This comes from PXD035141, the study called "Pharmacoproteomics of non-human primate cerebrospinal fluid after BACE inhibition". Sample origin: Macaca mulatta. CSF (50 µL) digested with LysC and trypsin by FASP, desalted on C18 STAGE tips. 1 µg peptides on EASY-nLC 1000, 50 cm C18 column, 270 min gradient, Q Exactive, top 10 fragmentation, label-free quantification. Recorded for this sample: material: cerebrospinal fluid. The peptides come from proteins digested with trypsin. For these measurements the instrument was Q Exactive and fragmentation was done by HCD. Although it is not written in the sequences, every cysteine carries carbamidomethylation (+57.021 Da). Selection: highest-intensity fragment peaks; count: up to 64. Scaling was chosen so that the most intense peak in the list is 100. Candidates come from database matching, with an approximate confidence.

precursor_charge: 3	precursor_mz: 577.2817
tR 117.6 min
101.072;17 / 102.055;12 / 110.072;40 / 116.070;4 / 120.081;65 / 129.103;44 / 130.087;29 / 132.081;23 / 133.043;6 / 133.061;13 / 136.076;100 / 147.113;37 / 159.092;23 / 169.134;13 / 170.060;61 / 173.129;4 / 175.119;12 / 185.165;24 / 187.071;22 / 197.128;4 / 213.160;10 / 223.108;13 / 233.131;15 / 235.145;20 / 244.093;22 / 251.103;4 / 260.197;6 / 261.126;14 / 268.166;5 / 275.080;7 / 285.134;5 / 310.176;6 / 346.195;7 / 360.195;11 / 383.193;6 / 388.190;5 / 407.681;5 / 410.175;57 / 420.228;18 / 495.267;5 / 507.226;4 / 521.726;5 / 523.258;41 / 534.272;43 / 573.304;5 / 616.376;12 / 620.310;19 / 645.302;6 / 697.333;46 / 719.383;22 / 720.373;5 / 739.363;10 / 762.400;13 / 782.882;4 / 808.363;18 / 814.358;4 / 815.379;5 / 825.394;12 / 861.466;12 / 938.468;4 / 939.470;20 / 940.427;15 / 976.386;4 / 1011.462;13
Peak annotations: 147.113 is y1 | 260.197 is y2 | 420.228 is y3 | 534.272 is y4 | 697.333 is y5 | 825.394 is y6 | 940.427 is y7 | 1011.462 is y8 | 410.175 is b3 | 523.258 is b4 | 620.310 is b5 | 719.383 is b6 | 129.103 is y1-H2O | 130.087 is y1-NH3 | 808.363 is y6-NH3 | 235.145 is a2 | 495.267 is a4 | 169.134 is internal-PV-CO | 187.071 is internal-AD | 197.128 is internal-PV | 233.131 is internal-M(+15.99)L-CO | 244.093 is internal-DQ | 261.126 is internal-M(+15.99)L | 268.166 is internal-PVA | 275.080 is internal-NC | 360.195 is internal-VM(+15.99)L | 383.193 is internal-PVAD | 101.072 is immonium Q | 133.043 is immonium C(cam) | 136.076 is immonium Y
Proposed sequence: YVM(+15.99)LPVADQYNCIK - almost certain
Molecular formula: C77H120N18O23S2 | Theoretical neutral mass: 1728.8215 Da | Matched intensity: 60% | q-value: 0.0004 | Neutral mass: 1728.823 Da | Residues the ladder does not order: Y1-M3